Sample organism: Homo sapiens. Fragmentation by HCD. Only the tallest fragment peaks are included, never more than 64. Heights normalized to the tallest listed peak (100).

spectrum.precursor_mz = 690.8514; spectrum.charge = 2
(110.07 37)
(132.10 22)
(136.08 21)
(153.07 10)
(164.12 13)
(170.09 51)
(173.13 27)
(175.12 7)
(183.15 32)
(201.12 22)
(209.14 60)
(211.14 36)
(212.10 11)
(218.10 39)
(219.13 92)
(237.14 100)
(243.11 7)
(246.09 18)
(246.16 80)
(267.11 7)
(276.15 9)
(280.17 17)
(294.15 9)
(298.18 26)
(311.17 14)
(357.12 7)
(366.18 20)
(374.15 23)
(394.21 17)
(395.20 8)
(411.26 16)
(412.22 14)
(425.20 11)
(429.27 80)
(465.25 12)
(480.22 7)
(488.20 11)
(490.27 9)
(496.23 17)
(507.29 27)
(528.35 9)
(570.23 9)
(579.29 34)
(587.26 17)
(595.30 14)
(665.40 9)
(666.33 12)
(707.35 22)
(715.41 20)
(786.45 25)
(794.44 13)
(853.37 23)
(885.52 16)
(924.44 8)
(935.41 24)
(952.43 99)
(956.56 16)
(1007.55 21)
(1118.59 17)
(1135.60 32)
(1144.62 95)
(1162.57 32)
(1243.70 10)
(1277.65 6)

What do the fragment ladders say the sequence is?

The precursor appears at m/z 690.8514 with charge 2+; its neutral mass is 1379.688 Da.

Stepping through the y ions from the C-terminus, beginning from water plus a proton (19.018):
y1 132.10: +113.08 = L/I
y2 219.13: +87.03 = S
y4 429.27: +210.14 = a gap (could be L/I + P, in either order)
y5 528.35: +99.08 = V
y6 665.40: +137.05 = H
y7 794.44: +129.04 = E
y9 1007.55: +213.11 = a gap (could be G + R, or N + V, in either order)
From the last y ion to the intact peptide (MH+): 373.15 = residues not identified by this step

b ions read from the N-terminal end; the starting point is a proton (1.007):
b2 246.09: +245.08 = a gap (could be M + N, in either order)
b3 374.15: +128.06 = Q
b4 488.20: +114.05 = N
b5 587.26: +99.06 = V
b7 853.37: +266.11 = a gap (could be E + H, in either order)
b8 952.43: +99.06 = V
b10 1162.57: +210.14 = a gap (could be L/I + P, in either order)
Mass difference, last b ion to MH+ minus H2O: 200.11 = a gap (could be L/I + S, or T + V, in either order)

Reading, N- to C-terminus: [245.08]QNVEHV[210.14]SL (unresolved stretches are given as masses). L stands for leucine or isoleucine, which have the same mass.

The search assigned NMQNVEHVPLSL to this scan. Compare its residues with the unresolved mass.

- NM: calculated 245.083, observed 245.08
- PL: calculated 210.137, observed 210.14
Peptide mass: 1379.687 Da (calculated).

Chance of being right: 99%
Fragment matches: b8 at 952.43, y2 at 219.13, y4 at 429.27, a2 at 218.10, imm H at 110.07, internal-PL at 211.14, internal-PL-CO at 183.15, b10 at 1162.57, internal-PLS at 298.18, b8-NH3 at 935.41, b7 at 853.37, b3 at 374.15, y1 at 132.10, y2-H2O at 201.12, y9 at 1007.55, internal-VEH at 366.18, b2 at 246.09, b5 at 587.26, internal-PLS-H2O at 280.17, y10-NH3 at 1118.59, y4-H2O at 411.26, y7 at 794.44, internal-VEHV at 465.25, b4 at 488.20, b5-NH3 at 570.23, y6 at 665.40, y5 at 528.35, a8 at 924.44, internal-NVEH at 480.22, b3-NH3 at 357.12, internal-QN at 243.11, internal-EH at 267.11
Probable co-eluting peptide: HVGMAVAGLLADAR, charge 2, m/z 690.88; its peaks: y1 at 175.12, b2 at 237.14, y2 at 246.16, b4 at 425.20, b5 at 496.23, b6 at 595.30, y7 at 715.41, y8 at 786.45, y9 at 885.52, y10 at 956.56, b12 at 1135.60, y12 at 1144.62